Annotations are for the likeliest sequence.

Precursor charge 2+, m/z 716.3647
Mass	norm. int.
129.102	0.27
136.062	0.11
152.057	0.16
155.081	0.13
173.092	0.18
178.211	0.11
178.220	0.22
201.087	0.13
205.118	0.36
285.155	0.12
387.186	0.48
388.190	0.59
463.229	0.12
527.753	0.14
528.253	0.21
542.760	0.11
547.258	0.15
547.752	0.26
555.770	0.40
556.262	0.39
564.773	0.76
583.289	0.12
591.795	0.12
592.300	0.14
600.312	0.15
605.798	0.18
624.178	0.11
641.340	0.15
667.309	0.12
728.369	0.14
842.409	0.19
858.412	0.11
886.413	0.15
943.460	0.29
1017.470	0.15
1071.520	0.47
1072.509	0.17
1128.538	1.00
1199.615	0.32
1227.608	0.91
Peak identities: y2 (205.12), b2 (201.09), b5 (528.25), b6 (641.34), b7 (728.37), b8 (842.41), b9 (943.46), b10 (1071.52), b11 (1128.54), b11++ (564.77), b12 (1227.61), b9-H2O++ (463.23), b10-NH3++ (527.75), b11-H2O++ (555.77), b11-NH3++ (556.26), b12-NH3++ (605.80), a2 (173.09), a12 (1199.62), QGV internal (285.16)
Call: AENGRLSNTQGVVS
Probability: 99%
Formula: C57H98N20O23
Monoisotopic mass: 1430.7114 Da
Error: +2.4 ppm
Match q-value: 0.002
Protein match: ATP synthase peripheral stalk subunit OSCP, mitochondrial (ATP5PO, P48047)
Protein positions: 113-126
Precursor neutral mass: 1430.715 Da
Order not shown by the fragments: A1-E2, N3-R5, V13-S14

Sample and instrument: The sample comes from Homo sapiens. Sample conditions: extract: HLA-I bound peptides (immunoprecipitation). The peptides under study were measured in the absence of a protease digestion step. MS instrument: Orbitrap Fusion Lumos | fragmentation: HCD.